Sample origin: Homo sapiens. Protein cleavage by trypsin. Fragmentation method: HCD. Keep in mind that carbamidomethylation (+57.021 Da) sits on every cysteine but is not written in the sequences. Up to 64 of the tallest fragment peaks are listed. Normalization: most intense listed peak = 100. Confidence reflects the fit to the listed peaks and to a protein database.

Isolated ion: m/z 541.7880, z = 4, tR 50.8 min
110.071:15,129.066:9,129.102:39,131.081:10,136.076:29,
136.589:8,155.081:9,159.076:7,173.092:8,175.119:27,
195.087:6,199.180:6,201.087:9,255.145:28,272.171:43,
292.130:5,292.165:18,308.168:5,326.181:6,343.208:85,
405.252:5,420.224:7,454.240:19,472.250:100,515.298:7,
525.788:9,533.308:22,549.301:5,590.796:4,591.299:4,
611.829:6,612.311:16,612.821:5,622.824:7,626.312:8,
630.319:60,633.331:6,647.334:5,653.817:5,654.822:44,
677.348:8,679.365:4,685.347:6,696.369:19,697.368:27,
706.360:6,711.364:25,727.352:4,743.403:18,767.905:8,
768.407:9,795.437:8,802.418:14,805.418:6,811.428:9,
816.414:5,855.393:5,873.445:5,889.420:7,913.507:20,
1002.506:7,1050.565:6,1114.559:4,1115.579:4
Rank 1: GAYKIYVM[+15.9949]ATHGILSAEAPR
Estimated confidence: confident, 99%
Mods: oxidation on M8
From protein: Phosphoribosyl pyrophosphate synthase-associated protein 1 (PRPSAP1, Q14558)
Location: 276-295
Taxon: Homo sapiens
Neutral mass: 2163.123 Da
Order not fixed by the main ion series: G1-A2, A9-T10
What each peak is: y1 at 175.12, y2 at 272.17, y2²⁺ at 136.59, y3 at 343.21, y4 at 472.25, y6 at 630.32, y7 at 743.40, y9 at 913.51, y10 at 1050.57, y10²⁺ at 525.79, y12²⁺ at 611.83, y13²⁺ at 685.35, y15²⁺ at 816.41, y18³⁺ at 679.37, b2 at 129.07, b3 at 292.13, b4 at 420.22, b5 at 533.31, b6 at 696.37, b7 at 795.44, b10 at 1114.56, b11²⁺ at 626.31, b12²⁺ at 654.82, b13²⁺ at 711.36, b14²⁺ at 767.91, b15²⁺ at 811.43, y2-NH3 at 255.15, y3-NH3 at 326.18, y4-H2O at 454.24, y6-H2O at 612.31, b5-H2O at 515.30, b15-H2O²⁺ at 802.42, internal-SA-CO at 131.08, internal-AT-H2O at 155.08, internal-SA at 159.08, internal-AT at 173.09, internal-HG at 195.09, internal-AE at 201.09, internal-YK at 292.17, internal-HGI at 308.17, internal-YKI at 405.25, Imm-H at 110.07, Imm-Y at 136.08, b14²⁺+i at 768.41